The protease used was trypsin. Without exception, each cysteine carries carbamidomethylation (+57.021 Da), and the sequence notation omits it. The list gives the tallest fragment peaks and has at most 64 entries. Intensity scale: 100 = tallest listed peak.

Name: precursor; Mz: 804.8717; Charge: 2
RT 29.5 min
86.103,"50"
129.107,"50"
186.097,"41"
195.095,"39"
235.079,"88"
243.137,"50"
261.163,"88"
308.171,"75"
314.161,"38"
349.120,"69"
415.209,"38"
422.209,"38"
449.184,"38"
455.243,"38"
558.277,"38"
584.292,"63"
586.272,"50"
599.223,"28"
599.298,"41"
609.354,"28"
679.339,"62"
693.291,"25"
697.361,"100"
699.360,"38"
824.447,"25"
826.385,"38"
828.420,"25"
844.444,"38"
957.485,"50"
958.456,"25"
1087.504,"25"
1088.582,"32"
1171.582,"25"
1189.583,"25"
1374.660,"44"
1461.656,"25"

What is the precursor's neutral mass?
With 1.00728 as the proton mass, (m/z − 1.00728) × 2 = 1607.729 Da.

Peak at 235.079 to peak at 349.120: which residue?
Observed 114.041, residue mass 114.043, matched to asparagine (N).

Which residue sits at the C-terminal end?
Lysine (K)

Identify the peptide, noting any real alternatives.
1. M(+15.99)SNATMLFGHIENK - 99%

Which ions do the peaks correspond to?
ion	m/z
y6	697.361
b2	235.079
y2	261.163
int. GHI	308.171
b3	349.120
y6-H2O	679.339
y8	957.485
y12	1374.660
int. LFGH	455.243
y7	844.444
y9	1088.582
y10-H2O	1171.582
y10	1189.583

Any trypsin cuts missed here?
Missed sites: 0.

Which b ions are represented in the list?
b2 and b3.